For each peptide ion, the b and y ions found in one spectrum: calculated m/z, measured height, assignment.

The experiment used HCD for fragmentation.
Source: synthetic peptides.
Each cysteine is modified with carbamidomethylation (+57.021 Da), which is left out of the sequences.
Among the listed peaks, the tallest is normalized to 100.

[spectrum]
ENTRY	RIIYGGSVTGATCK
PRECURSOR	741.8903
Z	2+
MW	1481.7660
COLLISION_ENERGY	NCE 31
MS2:
307.143 (100) y2+
408.191 (73) y3+
147.113 (65) y1+
1176.637 (62) b12+
1075.589 (59) b11+
846.483 (38) b8+
1004.552 (38) b10+
536.250 (33) y5+
947.531 (32) b9+
588.822 (25) b12++
637.297 (24) y6+
747.415 (24) b7+
1336.668 (22) b13+
383.277 (18) b3+
474.269 (18) b9++
479.228 (14) y4+

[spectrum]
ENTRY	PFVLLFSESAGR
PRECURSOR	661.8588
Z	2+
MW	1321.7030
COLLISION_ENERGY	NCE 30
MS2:
245.128 (100) b2+
753.353 (96) y7+
344.197 (89) b3+
866.437 (74) y8+
979.521 (72) y9+
1078.589 (55) y10+
457.281 (38) b4+
606.284 (37) y6+
1225.658 (17) y11+
570.365 (16) b5+
519.252 (10) y5+
390.210 (9) y4+
232.140 (3) y2+
717.433 (3) b6+
933.508 (3) b8+
175.119 (2) y1+
303.178 (2) y3+

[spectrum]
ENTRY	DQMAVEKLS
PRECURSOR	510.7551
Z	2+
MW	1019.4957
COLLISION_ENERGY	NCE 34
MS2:
244.093 (100) b2+
106.050 (58) y1+
347.229 (24) y3+
646.377 (20) y6+
375.133 (17) b3+
219.134 (15) y2+
476.271 (15) y4+
777.417 (15) y7+
446.170 (13) b4+
575.340 (13) y5+
545.239 (4) b5+

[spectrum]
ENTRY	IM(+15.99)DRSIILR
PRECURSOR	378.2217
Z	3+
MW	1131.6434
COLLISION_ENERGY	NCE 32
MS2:
510.287 (100) y8++
175.119 (85) y1+
436.769 (79) y7++
379.256 (70) y6++
401.287 (55) y3+
601.403 (45) y5+
288.203 (39) y2+
514.371 (18) y4+
619.287 (18) b5+
732.371 (12) b6+
845.455 (9) b7+

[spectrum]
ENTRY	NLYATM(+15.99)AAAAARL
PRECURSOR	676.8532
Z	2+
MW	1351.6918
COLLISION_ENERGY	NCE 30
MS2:
962.509 (100) y10+
228.134 (90) b2+
391.198 (77) b3+
1125.572 (75) y11+
891.472 (71) y9+
643.389 (65) y7+
572.352 (44) y6+
501.314 (39) y5+
790.424 (35) y8+
430.277 (29) y4+
446.239 (24) y9++
563.282 (20) b5+
359.240 (15) y3+
288.203 (14) y2+
462.235 (10) b4+
132.102 (6) y1+
395.716 (6) y8++
611.306 (5) b12++
619.832 (5) y12++

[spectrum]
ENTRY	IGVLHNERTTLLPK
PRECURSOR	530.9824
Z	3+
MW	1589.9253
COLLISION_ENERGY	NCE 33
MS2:
244.166 (100) y2+
739.428 (67) y13++
604.841 (49) y10++
617.849 (45) b11++
661.383 (42) y11++
561.307 (37) b10++
1234.690 (24) b11+
147.113 (18) y1+
171.113 (16) b2+
270.181 (16) b3+
674.391 (13) b12++
710.917 (12) y12++
536.311 (10) y9++
357.250 (7) y3+
1121.606 (7) b10+
1071.616 (5) y9+
1208.675 (3) y10+
510.783 (2) b9++
520.324 (2) b5+
460.259 (1) b8++
479.290 (1) y8++